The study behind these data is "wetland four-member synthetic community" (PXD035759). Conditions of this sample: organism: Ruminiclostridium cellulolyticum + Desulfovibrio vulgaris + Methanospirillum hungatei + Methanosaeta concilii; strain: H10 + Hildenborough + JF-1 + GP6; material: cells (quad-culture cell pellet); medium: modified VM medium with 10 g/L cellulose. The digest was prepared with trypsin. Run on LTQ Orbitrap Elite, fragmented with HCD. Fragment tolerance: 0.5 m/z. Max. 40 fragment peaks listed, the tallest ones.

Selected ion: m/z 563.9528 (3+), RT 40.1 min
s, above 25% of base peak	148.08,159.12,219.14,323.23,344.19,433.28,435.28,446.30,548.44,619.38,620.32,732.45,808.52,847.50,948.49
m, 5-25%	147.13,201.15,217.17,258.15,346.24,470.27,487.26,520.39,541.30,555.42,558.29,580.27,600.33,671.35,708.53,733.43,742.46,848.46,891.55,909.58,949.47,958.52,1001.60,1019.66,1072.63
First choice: INDSGLAATDLWSAQK (prob. 0.99)
Modified residues: none
Chemical formula: C73H116N20O26
Theoretical neutral mass: 1688.8370 Da
Intensity explained: 55%
Taxon: Ruminiclostridium cellulolyticum
Measured neutral mass: 1688.837 Da
Peak labels: 147.13: y1 | 159.12: imm. W | 217.17: y4++ | 258.15: y2-NH3 | 346.24: y3 | 433.28: y4 | 470.27: b5-NH3 | 487.26: b5 | 558.29: precursor-H2O+++ | 600.33: b6 | 619.38: y5 | 620.32: y5 isotope | 671.35: b7 | 708.53: b14++ | 732.45: y6 | 733.43: y6 isotope | 742.46: b8 | 847.50: y7 | 848.46: y7 isotope | 948.49: y8 | 949.47: y8 isotope | 958.52: b10 | 1019.66: y9